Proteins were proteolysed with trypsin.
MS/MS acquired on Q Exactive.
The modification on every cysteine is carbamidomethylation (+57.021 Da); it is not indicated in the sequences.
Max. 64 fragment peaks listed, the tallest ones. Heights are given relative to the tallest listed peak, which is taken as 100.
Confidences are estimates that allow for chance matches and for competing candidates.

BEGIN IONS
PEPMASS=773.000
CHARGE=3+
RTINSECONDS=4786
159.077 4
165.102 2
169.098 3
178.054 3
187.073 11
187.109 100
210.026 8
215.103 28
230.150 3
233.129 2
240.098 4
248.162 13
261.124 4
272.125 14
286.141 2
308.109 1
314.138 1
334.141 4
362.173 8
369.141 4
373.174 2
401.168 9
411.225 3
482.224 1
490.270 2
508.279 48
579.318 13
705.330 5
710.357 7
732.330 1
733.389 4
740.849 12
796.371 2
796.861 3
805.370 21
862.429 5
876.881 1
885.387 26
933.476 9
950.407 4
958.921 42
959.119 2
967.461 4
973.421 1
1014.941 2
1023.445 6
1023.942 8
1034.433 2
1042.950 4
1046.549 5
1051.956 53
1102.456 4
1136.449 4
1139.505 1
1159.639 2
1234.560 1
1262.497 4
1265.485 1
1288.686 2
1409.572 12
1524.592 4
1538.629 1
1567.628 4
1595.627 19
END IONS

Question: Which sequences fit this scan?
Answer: DVGEFCEANRGDEQMAPYTK (near certain)

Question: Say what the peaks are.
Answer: y2 at 248.16 | y3 at 411.23 | y4 at 508.28 | y5 at 579.32 | y6 at 710.36 | y8 at 967.46 | y10 at 1139.51 | y12(2+) at 705.33 | y13(2+) at 740.85 | y14(2+) at 805.37 | y15(2+) at 885.39 | y16(2+) at 958.92 | y17(2+) at 1023.45 | y18(2+) at 1051.96 | b2 at 215.10 | b3 at 272.13 | b4 at 401.17 | y2-H2O at 230.15 | y4-H2O at 490.27 | y13-NH3(2+) at 732.33 | y14-H2O(2+) at 796.37 | y14-NH3(2+) at 796.86 | y15-NH3(2+) at 876.88 | y16-NH3(2+) at 950.41 | y18-H2O(2+) at 1042.95 | a2 at 187.11 | a4 at 373.17 | internal-GE-CO at 159.08 | internal-AP at 169.10 | internal-GE at 187.07 | internal-PY-CO at 233.13 | internal-PY at 261.12 | internal-VGE at 286.14 | internal-FC at 308.11 | internal-GEF at 334.14 | internal-PYT at 362.17 | y17(2+) 13C at 1023.94
Further peaks fit a co-eluting peptide: EQELLAESQTLER, 2+, precursor 773.39. Ions: y6 at 733.39 | y7 at 862.43 | y9 at 1046.55 | y10 at 1159.64 | y11 at 1288.69